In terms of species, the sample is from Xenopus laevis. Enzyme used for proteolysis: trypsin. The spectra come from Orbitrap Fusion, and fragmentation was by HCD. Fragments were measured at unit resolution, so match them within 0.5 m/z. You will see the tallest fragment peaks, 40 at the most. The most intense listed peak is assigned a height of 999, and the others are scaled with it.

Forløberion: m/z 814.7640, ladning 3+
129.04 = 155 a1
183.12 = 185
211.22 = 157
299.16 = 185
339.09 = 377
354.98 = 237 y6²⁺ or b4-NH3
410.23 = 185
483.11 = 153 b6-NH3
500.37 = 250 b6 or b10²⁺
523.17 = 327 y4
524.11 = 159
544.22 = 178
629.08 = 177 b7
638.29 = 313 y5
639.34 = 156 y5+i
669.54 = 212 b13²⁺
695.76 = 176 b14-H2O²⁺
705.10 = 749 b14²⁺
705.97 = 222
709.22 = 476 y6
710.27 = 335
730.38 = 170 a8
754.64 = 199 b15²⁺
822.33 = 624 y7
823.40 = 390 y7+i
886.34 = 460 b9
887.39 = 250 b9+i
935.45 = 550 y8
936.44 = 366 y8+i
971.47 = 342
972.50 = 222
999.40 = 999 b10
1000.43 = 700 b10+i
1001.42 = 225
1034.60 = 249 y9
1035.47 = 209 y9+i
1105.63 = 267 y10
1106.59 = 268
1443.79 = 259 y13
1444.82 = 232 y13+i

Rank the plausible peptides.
{"RGTGGAEEQLPLQAVLIADSFNR": "99%"}